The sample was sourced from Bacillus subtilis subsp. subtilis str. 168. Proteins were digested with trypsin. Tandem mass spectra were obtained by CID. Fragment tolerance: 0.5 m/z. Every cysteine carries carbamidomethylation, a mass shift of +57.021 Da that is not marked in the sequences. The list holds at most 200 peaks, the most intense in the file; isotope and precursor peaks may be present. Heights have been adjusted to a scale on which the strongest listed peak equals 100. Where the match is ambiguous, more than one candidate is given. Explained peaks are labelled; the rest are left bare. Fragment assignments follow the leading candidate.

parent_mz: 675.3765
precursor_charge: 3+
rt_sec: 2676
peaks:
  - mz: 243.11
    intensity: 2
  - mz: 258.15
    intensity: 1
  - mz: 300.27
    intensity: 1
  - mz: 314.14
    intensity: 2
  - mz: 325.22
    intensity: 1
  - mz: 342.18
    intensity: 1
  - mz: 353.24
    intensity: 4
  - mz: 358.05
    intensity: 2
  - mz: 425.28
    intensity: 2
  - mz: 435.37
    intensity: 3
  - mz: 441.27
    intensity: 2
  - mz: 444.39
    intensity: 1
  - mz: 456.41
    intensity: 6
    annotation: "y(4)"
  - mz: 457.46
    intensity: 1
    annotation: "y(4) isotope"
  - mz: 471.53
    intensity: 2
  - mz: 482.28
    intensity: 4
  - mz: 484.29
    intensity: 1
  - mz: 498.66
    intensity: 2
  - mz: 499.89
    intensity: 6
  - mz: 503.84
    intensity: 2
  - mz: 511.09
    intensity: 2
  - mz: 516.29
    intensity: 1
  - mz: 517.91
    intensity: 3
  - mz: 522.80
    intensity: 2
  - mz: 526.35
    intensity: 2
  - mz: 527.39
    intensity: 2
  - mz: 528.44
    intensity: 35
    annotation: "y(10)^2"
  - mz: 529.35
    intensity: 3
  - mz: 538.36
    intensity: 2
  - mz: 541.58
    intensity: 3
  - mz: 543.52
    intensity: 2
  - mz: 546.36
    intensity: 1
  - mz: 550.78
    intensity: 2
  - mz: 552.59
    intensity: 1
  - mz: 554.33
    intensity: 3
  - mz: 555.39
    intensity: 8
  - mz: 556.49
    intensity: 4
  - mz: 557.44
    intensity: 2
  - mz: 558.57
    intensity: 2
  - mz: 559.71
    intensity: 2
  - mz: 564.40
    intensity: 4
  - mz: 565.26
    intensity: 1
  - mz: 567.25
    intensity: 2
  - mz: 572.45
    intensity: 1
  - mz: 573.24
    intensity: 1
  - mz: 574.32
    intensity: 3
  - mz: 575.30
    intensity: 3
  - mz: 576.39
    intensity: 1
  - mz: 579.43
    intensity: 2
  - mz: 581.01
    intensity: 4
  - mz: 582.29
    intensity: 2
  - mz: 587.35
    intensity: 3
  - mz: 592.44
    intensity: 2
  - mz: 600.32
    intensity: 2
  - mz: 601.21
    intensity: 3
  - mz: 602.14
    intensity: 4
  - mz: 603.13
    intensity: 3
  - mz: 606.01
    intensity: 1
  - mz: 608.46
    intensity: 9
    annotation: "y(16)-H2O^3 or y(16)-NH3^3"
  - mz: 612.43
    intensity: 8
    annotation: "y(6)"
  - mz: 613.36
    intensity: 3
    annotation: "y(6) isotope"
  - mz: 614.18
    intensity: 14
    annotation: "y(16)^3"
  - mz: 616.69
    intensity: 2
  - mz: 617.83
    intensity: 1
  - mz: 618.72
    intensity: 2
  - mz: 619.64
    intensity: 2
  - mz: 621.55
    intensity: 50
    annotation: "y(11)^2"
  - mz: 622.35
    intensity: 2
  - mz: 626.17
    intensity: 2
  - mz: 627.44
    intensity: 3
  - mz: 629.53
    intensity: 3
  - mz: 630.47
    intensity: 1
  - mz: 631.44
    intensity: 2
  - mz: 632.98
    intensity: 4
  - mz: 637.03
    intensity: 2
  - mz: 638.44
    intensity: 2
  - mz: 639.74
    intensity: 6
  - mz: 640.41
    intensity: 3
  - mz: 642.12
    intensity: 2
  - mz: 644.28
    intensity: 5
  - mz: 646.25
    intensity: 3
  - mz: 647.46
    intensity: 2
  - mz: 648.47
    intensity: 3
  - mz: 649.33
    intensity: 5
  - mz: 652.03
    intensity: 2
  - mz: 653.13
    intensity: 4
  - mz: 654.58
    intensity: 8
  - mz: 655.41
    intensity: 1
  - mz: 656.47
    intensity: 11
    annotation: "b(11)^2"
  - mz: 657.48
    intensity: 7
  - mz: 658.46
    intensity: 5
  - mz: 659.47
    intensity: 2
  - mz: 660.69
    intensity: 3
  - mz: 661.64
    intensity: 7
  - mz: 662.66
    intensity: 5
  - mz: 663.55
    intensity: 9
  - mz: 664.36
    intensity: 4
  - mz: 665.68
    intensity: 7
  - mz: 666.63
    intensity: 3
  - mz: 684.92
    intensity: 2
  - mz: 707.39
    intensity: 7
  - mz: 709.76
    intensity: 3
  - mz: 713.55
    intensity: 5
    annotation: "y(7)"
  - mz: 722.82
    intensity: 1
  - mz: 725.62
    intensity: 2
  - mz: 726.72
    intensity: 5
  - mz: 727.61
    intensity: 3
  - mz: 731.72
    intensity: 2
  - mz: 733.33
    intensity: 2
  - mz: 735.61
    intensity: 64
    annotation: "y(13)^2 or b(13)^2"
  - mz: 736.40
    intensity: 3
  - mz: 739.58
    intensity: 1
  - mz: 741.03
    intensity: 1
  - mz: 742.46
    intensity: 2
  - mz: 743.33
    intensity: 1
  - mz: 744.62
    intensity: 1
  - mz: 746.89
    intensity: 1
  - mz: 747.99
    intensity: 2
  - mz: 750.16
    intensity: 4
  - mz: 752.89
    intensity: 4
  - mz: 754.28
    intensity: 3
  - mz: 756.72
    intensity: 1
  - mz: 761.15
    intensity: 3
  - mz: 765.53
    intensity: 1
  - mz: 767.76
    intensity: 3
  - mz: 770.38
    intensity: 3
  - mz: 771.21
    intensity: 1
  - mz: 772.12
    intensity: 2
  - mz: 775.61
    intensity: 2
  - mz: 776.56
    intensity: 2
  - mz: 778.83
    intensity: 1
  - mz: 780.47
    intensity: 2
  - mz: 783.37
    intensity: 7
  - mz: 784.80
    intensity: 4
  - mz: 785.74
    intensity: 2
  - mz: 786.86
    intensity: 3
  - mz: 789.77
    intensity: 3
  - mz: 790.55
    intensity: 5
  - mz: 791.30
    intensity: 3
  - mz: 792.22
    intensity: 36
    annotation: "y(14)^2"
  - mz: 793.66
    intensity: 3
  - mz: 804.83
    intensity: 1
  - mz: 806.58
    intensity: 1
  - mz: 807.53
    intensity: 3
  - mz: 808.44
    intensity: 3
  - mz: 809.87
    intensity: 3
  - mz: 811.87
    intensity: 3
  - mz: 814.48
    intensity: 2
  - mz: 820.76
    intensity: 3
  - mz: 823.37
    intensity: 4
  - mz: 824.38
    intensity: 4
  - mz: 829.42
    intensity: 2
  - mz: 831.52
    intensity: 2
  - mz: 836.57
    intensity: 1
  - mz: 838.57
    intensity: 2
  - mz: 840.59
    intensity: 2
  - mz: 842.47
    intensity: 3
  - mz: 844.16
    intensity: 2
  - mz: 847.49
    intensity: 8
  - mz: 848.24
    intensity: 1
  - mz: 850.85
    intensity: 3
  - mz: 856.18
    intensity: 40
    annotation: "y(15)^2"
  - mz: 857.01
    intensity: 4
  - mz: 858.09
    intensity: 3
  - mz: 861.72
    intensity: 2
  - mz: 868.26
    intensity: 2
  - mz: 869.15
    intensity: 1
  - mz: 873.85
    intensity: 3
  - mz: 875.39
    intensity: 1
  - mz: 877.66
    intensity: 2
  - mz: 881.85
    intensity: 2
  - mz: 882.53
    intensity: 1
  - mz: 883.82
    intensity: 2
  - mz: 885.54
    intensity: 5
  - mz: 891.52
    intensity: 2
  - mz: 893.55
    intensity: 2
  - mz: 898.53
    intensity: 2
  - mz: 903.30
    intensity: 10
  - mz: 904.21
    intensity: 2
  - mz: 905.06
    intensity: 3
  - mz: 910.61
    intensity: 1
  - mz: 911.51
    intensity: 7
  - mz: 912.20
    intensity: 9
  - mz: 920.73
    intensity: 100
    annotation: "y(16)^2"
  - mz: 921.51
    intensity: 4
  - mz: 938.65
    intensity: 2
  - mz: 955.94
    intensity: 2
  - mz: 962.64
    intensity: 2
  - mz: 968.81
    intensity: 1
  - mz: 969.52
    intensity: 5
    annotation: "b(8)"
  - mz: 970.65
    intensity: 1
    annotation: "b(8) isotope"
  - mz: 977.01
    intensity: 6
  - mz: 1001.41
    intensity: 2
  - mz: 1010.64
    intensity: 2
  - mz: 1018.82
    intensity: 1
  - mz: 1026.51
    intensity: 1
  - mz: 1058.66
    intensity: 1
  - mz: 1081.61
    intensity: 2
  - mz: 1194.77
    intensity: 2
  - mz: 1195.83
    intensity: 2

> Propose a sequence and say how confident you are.
AIEQLEVWGERTGVPVIK, probability 0.99

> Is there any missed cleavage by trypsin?
1 in total, after R11.

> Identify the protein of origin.
Signal recognition particle receptor FtsY (ftsY, P51835), residues 163 to 180.

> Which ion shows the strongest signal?
The peak at m/z 920.73 belongs to y(16)^2, i.e. the last 16 residues (EQLEVWGERTGVPVIK), charge 2+.

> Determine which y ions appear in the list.
y4, y6, y7, y10, y11, y14, y15 and y16.